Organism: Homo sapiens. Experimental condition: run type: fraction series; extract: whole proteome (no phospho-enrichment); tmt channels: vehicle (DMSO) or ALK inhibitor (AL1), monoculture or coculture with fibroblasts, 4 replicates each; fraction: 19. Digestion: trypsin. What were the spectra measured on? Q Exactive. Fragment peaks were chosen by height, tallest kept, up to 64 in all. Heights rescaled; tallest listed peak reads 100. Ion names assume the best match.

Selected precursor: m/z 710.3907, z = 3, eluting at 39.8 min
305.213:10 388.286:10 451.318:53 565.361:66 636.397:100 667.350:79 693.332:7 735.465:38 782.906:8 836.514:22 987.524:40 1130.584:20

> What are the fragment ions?
451.318: y1 +K[+304.2071] | 565.361: y2 +N | 636.397: y3 +A | 735.465: y4 +V | 836.514: y5 +T | 1130.584: b6 | 782.906: b10 2+ | 305.213: tag ion

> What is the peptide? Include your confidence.
[+304.2071]-QRYSYQYTVANK[+304.2071] [99%]

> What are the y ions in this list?
y1, y2, y3, y4 and y5.

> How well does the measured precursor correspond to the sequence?
The calculated m/z is 710.3927, so the error is -2.8 ppm.

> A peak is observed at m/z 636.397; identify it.
Ion y3 is the peak at m/z 636.397: the last 3 residues (ANK), charge 1+.